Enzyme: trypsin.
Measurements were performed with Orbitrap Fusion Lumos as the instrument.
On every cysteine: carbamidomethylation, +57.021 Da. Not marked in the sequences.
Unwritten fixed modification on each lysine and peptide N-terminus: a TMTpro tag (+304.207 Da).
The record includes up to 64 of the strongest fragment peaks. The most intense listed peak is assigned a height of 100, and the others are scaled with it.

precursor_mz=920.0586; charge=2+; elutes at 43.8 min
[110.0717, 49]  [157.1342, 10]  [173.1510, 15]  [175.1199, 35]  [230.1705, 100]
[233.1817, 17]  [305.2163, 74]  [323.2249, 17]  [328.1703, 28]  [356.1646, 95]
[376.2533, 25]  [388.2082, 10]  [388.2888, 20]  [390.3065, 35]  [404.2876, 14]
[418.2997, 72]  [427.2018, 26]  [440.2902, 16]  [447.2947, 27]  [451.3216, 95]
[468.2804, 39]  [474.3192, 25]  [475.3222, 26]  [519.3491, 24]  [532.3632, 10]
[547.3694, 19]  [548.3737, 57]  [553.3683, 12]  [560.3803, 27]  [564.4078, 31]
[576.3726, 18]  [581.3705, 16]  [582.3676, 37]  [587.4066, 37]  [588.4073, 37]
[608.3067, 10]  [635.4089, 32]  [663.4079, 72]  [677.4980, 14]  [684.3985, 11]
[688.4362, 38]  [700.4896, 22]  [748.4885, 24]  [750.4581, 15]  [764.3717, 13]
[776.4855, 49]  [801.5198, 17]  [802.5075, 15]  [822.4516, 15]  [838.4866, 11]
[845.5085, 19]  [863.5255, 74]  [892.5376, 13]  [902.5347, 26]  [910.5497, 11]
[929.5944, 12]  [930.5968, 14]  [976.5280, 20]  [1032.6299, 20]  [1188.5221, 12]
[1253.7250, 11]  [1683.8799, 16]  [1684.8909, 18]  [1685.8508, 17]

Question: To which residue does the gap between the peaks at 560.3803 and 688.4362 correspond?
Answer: The residue matching the gap of 128.0559 is glutamine (Q), residue mass 128.0586.

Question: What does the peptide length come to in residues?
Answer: 11 amino acid residues.

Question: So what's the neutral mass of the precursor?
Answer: In daltons, 1838.103, from (m/z − 1.00728) × 2.

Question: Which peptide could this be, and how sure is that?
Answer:
* AALQLQLNTMK - confident, 99%

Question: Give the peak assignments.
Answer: y1 451.3216 | y2 582.3676 | y5 910.5497 | b1 376.2533 | b2 447.2947 | b3 560.3803 | b4 688.4362 | b5 801.5198 | b6 929.5944 | y5-H2O 892.5376 | tag ion 305.2163

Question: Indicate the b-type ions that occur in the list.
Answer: b1, b2, b3, b4, b5 and b6.

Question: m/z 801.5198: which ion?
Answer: Ion b5 is the peak at m/z 801.5198: the first 5 residues (AALQL), charge 1+.

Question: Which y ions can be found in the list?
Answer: y1, y2 and y5.

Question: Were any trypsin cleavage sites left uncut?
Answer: None present.